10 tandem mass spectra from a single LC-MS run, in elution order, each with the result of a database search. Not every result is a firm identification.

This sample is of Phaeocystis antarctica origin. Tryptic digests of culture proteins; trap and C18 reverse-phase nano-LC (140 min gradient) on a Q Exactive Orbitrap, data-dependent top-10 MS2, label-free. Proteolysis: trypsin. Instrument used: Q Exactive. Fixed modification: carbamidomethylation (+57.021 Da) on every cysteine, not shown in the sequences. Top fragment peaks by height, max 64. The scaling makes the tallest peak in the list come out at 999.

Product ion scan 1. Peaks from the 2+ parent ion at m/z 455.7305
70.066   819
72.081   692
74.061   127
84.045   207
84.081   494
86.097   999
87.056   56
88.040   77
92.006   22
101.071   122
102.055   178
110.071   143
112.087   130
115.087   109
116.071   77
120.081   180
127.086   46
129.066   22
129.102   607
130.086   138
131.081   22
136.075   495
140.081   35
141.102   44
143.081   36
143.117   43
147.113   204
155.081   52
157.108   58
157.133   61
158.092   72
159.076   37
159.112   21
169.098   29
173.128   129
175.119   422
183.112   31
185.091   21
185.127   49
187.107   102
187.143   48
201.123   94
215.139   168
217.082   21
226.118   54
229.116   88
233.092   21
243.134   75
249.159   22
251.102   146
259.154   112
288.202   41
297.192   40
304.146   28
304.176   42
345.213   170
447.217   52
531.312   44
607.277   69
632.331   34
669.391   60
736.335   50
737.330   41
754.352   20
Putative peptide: RFPGYDR
Assignment confidence: 65%
Close rivals: none close
Peak assignments:
| m/z | ion |
|---|---|
| 175.12 | y1 |
| 607.28 | y5 |
| 304.15 | y5^2 |
| 754.35 | y6 |
| 304.18 | b2 |
| 736.34 | b6 |
| 157.11 | y1-H2O |
| 158.09 | y1-NH3 |
| 737.33 | y6-NH3 |
| 447.22 | p-NH3^2 |
| 70.07 | imm P |
| 88.04 | imm D |
| 112.09 | imm R-NH3 |
| 120.08 | imm F |
| 136.08 | imm Y |

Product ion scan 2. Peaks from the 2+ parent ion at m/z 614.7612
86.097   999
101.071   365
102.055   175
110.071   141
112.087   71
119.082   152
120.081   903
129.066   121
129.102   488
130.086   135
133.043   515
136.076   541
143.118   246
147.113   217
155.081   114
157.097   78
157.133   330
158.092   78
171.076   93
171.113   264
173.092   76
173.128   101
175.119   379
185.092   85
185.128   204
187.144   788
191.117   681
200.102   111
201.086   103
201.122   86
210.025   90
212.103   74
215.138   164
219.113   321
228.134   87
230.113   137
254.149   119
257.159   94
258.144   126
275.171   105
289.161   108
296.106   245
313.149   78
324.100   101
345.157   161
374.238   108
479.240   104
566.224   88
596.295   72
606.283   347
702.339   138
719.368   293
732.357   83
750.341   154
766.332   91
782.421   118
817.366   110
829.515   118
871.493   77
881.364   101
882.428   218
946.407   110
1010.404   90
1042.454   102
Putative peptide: AFEDSLM(+15.99)EDR
Assignment confidence: 99%
Close rivals: none close
Cleavages seen: 5 of 9 | Protein match: STI1 domain-containing protein (PANT1444_LOCUS3404, A0A7S0E4X2) | Protein positions: 332-341
Peak assignments:
| m/z | ion |
|---|---|
| 175.12 | y1 |
| 566.22 | y4 |
| 766.33 | y6 |
| 881.36 | y7 |
| 1010.40 | y8 |
| 219.11 | b2 |
| 158.09 | y1-NH3 |
| 702.34 | y6-CH4SO |
| 817.37 | y7-CH4SO |
| 946.41 | y8-CH4SO |
| 191.12 | a2 |
| 86.10 | imm L/I |
| 102.06 | imm E |
| 112.09 | imm R-NH3 |
| 120.08 | imm F |

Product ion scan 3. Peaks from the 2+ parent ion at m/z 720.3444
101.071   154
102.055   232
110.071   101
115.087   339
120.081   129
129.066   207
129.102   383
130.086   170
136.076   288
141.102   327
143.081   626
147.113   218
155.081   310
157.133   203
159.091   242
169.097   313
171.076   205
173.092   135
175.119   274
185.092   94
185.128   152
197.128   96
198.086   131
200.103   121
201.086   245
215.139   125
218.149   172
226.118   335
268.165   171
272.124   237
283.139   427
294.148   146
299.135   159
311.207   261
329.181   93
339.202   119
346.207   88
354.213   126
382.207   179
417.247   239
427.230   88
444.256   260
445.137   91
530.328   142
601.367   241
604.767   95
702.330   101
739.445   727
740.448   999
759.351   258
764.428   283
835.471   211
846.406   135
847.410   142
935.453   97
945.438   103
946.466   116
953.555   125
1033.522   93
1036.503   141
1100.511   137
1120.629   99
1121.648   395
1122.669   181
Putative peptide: AAEADM(+15.99)AYALAQAK
Assignment confidence: 99%
Close rivals: none close
Cleavages seen: 10 of 13 | Protein match: Uncharacterized protein (PANT1444_LOCUS1654, A0A7S0DYN5) | Protein positions: 254-267
Peak assignments:
| m/z | ion |
|---|---|
| 147.11 | y1 |
| 218.15 | y2 |
| 346.21 | y3 |
| 417.25 | y4 |
| 530.33 | y5 |
| 601.37 | y6 |
| 764.43 | y7 |
| 835.47 | y8 |
| 143.08 | b2 |
| 272.12 | b3 |
| 129.10 | y1-H2O |
| 130.09 | y1-NH3 |
| 329.18 | y3-NH3 |
| 115.09 | a2 |
| 101.07 | imm Q |
| 102.06 | imm E |
| 136.08 | imm Y |

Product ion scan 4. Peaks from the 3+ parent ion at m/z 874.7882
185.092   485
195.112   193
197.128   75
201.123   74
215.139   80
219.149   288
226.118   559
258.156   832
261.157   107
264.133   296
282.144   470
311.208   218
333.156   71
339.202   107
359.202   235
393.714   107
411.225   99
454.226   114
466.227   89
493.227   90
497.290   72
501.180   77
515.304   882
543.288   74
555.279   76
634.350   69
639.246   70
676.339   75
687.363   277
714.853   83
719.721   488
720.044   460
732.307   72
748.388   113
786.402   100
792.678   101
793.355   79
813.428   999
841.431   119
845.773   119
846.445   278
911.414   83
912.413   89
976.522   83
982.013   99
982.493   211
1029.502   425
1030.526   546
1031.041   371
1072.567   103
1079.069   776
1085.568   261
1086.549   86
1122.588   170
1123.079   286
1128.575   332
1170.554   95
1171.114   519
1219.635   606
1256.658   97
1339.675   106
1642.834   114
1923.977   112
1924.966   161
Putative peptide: SPPPSPPPAEGLPVVDAVEGVDPSRR
Assignment confidence: 90%
Close rivals: none close
Cleavages seen: 10 of 25 | Protein match: Uncharacterized protein (PANT1444_LOCUS21155, A0A7S0I5I1) | Protein positions: 301-326
Peak assignments:
| m/z | ion |
|---|---|
| 515.30 | y4 |
| 258.16 | y4^2 |
| 393.71 | y7^2 |
| 1085.57 | y10 |
| 543.29 | y10^2 |
| 748.39 | y14^2 |
| 982.01 | y19^2 |
| 1079.07 | y21^2 |
| 1122.59 | y22^2 |
| 1171.11 | y23^2 |
| 1219.64 | y24^2 |
| 813.43 | y24^3 |
| 845.77 | y25^3 |
| 185.09 | b2 |
| 282.14 | b3 |
| 466.23 | b5 |
| 497.29 | y4-H2O |
| 264.13 | b3-H2O |
| 195.11 | PP internal |
| 197.13 | PV internal |
| 411.23 | PVVD internal |

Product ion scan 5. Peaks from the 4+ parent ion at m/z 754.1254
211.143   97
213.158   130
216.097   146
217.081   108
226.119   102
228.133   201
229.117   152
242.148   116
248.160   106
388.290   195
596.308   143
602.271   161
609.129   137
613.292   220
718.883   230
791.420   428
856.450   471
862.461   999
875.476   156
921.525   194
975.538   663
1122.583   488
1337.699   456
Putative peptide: ANDTLKETTNDM(+15.99)NIVSQFLANSSDLKK
Assignment confidence: 90%
Close rivals: none close
Cleavages seen: 7 of 26 | Protein match: ATP synthase CF1 delta subunit (atpD, G9FIC3) | Protein positions: 22-48
Peak assignments:
| m/z | ion |
|---|---|
| 388.29 | y3 |
| 791.42 | y7 |
| 862.46 | y8 |
| 975.54 | y9 |
| 1337.70 | y12 |
| 718.88 | y13^2 |
| 602.27 | b11^2 |
| 213.16 | IV internal |
| 216.10 | TN internal |
| 217.08 | DT internal |
| 228.13 | NI internal |
| 229.12 | DL internal |

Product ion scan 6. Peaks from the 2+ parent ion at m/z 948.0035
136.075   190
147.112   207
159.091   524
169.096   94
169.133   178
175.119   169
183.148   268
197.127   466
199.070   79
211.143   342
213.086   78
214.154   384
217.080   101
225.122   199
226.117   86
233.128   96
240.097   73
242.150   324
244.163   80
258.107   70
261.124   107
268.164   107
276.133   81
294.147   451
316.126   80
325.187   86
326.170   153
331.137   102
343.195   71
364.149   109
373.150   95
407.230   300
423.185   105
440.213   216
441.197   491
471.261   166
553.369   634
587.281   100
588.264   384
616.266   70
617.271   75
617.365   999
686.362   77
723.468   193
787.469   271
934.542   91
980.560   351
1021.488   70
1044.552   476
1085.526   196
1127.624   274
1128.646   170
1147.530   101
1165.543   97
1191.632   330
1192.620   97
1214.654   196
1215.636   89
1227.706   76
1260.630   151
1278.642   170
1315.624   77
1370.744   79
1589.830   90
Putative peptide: QLTDFVEQFGLPIIM(+15.99)K
Assignment confidence: 99%
Close rivals: none close
Cleavages seen: 10 of 15 | Protein match: Pyruvate carboxylase (PANT1444_LOCUS3709, A0A7S0HFK9) | Protein positions: 178-193
Peak assignments:
| m/z | ion |
|---|---|
| 147.11 | y1 |
| 294.15 | y2 |
| 407.23 | y3 |
| 617.37 | y5 |
| 787.47 | y7 |
| 934.54 | y8 |
| 1191.63 | y10 |
| 242.15 | b2 |
| 343.20 | b3 |
| 1165.54 | b10 |
| 1278.64 | b11 |
| 553.37 | y5-CH4SO |
| 723.47 | y7-CH4SO |
| 225.12 | b2-NH3 |
| 325.19 | b3-H2O |
| 326.17 | b3-NH3 |
| 440.21 | b4-H2O |
| 441.20 | b4-NH3 |
| 587.28 | b5-H2O |
| 588.26 | b5-NH3 |
| 1147.53 | b10-H2O |
| 1260.63 | b11-H2O |
| 214.15 | a2 |
| 183.15 | LP-CO internal |
| 199.07 | TD-H2O internal |
| 211.14 | LP internal |
| 217.08 | TD internal |
| 240.10 | EQ-H2O internal |
| 258.11 | EQ internal |
| 261.12 | IM(+15.99) internal |
| 268.16 | GLP internal |
| 276.13 | QF internal |
| 364.15 | TDF internal |
| 471.26 | PIIM(+15.99) internal |

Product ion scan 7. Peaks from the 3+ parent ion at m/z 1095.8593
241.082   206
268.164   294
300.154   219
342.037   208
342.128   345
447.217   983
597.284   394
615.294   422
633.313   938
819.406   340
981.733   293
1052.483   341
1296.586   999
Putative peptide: EELATALNPAVGYFDPMGLGSADFWSVGNEK
Assignment confidence: 60%
Close rivals: none close
Peak assignments:
| m/z | ion |
|---|---|
| 447.22 | y4 |
| 633.31 | y6 |
| 819.41 | y7 |
| 1296.59 | y12 |
| 615.29 | b6 |
| 241.08 | b2-H2O |
| 597.28 | b6-H2O |
| 268.16 | PAV internal |

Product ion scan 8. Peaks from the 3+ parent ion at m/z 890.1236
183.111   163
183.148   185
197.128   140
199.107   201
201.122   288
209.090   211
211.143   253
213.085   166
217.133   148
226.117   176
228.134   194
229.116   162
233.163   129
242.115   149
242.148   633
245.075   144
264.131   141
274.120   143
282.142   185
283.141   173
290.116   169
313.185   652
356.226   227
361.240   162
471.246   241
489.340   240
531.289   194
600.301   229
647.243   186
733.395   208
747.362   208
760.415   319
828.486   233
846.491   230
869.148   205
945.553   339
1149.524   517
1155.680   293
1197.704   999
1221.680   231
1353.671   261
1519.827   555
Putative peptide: NKIDEFCLEPTTFQVLEDKLTK
Assignment confidence: 90%
Close rivals: none close
Cleavages seen: 10 of 21 | Protein match: Uncharacterized protein (PANT1444_LOCUS10839, A0A7S0EMT2) | Protein positions: 115-136
Peak assignments:
| m/z | ion |
|---|---|
| 361.24 | y3 |
| 489.34 | y4 |
| 733.40 | y6 |
| 846.49 | y7 |
| 945.55 | y8 |
| 1519.83 | y13 |
| 760.42 | y13^2 |
| 356.23 | b3 |
| 471.25 | b4 |
| 600.30 | b5 |
| 747.36 | b6 |
| 1149.52 | b9 |
| 828.49 | y7-H2O |
| 226.12 | b2-NH3 |

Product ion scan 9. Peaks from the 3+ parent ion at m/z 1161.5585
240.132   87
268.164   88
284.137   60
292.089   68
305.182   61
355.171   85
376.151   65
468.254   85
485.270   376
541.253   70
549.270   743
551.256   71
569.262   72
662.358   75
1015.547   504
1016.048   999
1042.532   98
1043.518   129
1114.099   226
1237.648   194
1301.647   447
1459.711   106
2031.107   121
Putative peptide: WPWALSTSLPDYSSFDGLSAPAVWDALPM(+15.99)ASK
Assignment confidence: 90%
Close rivals: none close
Cleavages seen: 8 of 31 | Protein match: Chloroplast light harvesting protein (PANT1444_LOCUS8751, A0A7S0EKQ4) | Protein positions: 119-150
Peak assignments:
| m/z | ion |
|---|---|
| 305.18 | y3 |
| 549.27 | y5 |
| 662.36 | y6 |
| 1301.65 | y12 |
| 1459.71 | y14 |
| 284.14 | b2 |
| 541.25 | b4 |
| 1042.53 | b9 |
| 485.27 | y5-CH4SO |
| 1237.65 | y12-CH4SO |
| 240.13 | APA internal |
| 268.16 | PAV internal |
| 376.15 | PDY internal |

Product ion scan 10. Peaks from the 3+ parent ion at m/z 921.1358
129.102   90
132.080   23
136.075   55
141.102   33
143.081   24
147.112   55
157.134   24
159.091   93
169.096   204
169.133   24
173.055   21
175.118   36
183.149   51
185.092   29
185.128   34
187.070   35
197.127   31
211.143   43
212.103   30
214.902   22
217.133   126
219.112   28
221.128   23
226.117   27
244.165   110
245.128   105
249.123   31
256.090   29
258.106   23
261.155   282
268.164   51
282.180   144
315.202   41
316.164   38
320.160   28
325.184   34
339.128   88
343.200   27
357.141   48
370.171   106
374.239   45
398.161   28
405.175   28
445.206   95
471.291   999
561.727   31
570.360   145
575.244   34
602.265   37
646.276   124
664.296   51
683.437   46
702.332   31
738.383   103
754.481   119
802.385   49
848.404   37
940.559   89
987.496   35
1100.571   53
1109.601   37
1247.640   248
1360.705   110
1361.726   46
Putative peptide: DGTTFAAIAADAGTNPFAEWALVPLGGK
Assignment confidence: 90%
Close rivals: none close
Cleavages seen: 10 of 27 | Protein match: Uncharacterized protein (PANT1444_LOCUS8222, A0A7S0EJE5) | Protein positions: 108-135
Peak assignments:
| m/z | ion |
|---|---|
| 147.11 | y1 |
| 261.16 | y3 |
| 374.24 | y4 |
| 471.29 | y5 |
| 570.36 | y6 |
| 683.44 | y7 |
| 754.48 | y8 |
| 940.56 | y9 |
| 173.06 | b2 |
| 664.30 | b7 |
| 129.10 | y1-H2O |
| 256.09 | b3-H2O |
| 357.14 | b4-H2O |
| 575.24 | b6-H2O |
| 646.28 | b7-H2O |
| 143.08 | AA internal |
| 157.13 | AI-CO internal |
| 169.13 | VP-CO internal |
| 183.15 | PL-CO internal |
| 185.13 | AI internal |
| 187.07 | AD internal |
| 197.13 | VP internal |
| 211.14 | PL internal |
| 212.10 | NP internal |
| 217.13 | PF-CO internal |
| 219.11 | FA internal |
| 221.13 | TF-CO internal |
| 245.13 | PF internal |
| 249.12 | TF internal |
| 258.11 | AAD internal |
| 268.16 | PLG internal |
| 316.16 | PFA internal |
| 320.16 | TFA internal |
| 325.18 | PLGG internal |
| 370.17 | GTNP internal |
| 445.21 | PFAE internal |
| 159.09 | imm W |